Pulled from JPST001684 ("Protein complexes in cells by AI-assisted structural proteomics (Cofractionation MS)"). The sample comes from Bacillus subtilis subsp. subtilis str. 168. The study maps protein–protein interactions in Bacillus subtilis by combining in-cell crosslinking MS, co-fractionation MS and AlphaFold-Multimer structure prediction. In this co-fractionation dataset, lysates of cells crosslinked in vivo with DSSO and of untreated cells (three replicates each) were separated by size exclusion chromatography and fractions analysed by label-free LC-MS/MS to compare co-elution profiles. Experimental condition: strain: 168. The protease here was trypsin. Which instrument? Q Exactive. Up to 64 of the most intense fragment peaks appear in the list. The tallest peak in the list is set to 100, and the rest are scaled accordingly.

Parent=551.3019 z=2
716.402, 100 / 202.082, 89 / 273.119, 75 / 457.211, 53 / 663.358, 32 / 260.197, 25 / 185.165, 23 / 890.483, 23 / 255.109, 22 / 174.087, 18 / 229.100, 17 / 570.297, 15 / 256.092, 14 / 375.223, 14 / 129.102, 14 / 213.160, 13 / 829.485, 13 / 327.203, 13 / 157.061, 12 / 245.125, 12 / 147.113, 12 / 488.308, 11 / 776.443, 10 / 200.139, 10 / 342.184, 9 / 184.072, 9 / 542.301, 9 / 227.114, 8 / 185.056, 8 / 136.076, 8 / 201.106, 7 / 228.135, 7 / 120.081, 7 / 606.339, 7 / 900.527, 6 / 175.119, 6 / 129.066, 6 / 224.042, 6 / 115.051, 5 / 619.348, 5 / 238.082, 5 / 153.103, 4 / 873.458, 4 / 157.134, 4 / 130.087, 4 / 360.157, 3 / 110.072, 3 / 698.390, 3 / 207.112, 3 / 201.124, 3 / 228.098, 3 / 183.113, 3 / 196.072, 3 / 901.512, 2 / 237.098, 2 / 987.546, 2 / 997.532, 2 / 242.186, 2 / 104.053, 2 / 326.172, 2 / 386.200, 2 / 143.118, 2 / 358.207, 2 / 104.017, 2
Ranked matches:
#1 NSAIPMLDLK: 99%
Elemental formula: C48H84N12O15S
Bond coverage: 9 of 9
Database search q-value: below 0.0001
Source protein: 2,3,4,5-tetrahydropyridine-2,6-dicarboxylate N-acetyltransferase (dapH, O34981)
Residues: 79-88
Organism: Bacillus subtilis
Observed mass: 1100.589 Da
Order not fixed by the main ion series: none
Peak labels:
716.402 y6
202.082 b2
273.119 b3
457.211 internal-PMLD
260.197 y2
255.109 b3-H2O
174.087 a2
229.100 internal-PM
570.297 internal-PMLDL
256.092 b3-NH3
375.223 y3
129.102 y1-H2O
829.485 y7
245.125 a3
147.113 y1
488.308 y4
342.184 internal-IPM
184.072 b2-H2O
542.301 parent-H2O++
185.056 b2-NH3
201.106 internal-PM-CO
900.527 y8
619.348 y5
130.087 y1-NH3
360.157 internal-MLD
698.390 y6-H2O
987.546 y9
242.186 y2-H2O
104.053 imm. M
386.200 b4
358.207 a4